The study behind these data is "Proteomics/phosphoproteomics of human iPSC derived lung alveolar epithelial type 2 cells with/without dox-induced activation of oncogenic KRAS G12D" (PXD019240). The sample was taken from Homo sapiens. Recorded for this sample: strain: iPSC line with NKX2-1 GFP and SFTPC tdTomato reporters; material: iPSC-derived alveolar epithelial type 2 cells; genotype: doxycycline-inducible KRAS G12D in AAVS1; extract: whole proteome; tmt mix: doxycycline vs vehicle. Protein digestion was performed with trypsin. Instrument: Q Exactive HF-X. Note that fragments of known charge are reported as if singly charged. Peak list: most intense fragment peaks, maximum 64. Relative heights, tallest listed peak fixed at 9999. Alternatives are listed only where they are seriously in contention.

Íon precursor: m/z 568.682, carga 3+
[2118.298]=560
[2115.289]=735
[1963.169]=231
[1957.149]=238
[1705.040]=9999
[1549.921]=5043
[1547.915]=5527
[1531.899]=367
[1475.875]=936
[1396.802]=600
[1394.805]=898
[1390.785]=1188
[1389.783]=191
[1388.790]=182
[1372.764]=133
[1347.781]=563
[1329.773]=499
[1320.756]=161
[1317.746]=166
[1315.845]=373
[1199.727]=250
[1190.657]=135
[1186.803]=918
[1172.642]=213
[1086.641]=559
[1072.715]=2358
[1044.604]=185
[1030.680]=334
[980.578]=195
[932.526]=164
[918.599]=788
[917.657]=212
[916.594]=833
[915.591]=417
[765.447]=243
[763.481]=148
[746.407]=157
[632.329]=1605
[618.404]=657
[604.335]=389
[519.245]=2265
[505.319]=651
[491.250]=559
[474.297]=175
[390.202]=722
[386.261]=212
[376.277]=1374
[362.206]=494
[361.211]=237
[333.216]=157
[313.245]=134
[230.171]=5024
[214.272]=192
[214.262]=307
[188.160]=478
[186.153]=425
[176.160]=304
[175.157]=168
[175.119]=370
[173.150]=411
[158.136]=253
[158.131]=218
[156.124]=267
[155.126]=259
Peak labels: 376.28 y(1) +K[TMT6plex] | 505.32 y(2) +E | 618.40 y(3) +L | 1072.72 y(5) +PK[TMT6plex] | 390.20 b(1) +[TMT6plex]-C[Carbamidomethyl] | 519.25 b(2) +E | 632.33 b(3) +L | 1086.64 b(5) +PK[TMT6plex] | 1199.73 b(6) +L | 362.21 a(1) | 491.25 a(2) | 604.34 a(3) | 230.17 whole tag
Peptide: [TMT6plex]-C[Carbamidomethyl]ELPK[TMT6plex]LEK[TMT6plex]
Reliability: 99%
Could also be: none
Mods: a TMT 6/10/11-plex tag on the N-terminus, carbamidomethylation on C1, a TMT 6/10/11-plex tag on K5 and a TMT 6/10/11-plex tag on K8; Calculated monoisotopic mass: 1703.0260 Da; Bond coverage: 6 of 7; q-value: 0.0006; Residues whose order the peaks leave open: P4-K5